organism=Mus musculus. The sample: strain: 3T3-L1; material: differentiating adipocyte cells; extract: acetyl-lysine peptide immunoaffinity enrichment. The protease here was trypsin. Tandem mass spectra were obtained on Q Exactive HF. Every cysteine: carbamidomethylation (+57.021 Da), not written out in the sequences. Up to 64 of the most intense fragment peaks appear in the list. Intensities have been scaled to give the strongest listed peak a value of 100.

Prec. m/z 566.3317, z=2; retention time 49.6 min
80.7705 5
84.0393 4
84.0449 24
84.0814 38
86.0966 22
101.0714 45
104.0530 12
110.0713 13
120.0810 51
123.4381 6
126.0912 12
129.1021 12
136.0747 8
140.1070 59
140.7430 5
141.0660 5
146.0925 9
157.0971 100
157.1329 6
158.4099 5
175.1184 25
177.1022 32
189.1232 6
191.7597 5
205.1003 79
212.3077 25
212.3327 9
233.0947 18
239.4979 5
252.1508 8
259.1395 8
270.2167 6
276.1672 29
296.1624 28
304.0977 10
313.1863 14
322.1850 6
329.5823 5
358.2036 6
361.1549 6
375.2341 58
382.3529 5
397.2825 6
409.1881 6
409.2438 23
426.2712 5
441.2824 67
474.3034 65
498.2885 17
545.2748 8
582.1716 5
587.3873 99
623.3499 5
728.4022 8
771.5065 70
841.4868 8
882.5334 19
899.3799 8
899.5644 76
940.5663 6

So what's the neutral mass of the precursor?
Applying (m/z − 1.00728) × 2 yields 1130.649 Da.

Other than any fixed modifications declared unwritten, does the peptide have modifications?
Yes, list propionylation on K4.

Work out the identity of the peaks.
y(1): 175.12
y(2): 276.17
y(3): 375.23
y(4): 474.30
y(5): 587.39
y(6): 771.51
y(7): 899.56
b(2): 233.09
b(3): 361.15
b(4): 545.27
y(2)-NH3: 259.14
y(3)-NH3: 358.20
y(7)-NH3: 882.53
y(7)-H2O^2+: 441.28
a(2): 205.10
int. QK[Propionyl]: 313.19
int. K[Propionyl]LV: 397.28
int. QK[Propionyl]L: 426.27
imm Q-NH3: 84.04
imm L/I: 86.10
imm Q: 101.07
imm M: 104.05

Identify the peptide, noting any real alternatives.
TMQK[Propionyl]LVVTR [fairly confident]

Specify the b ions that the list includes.
b2, b3 and b4.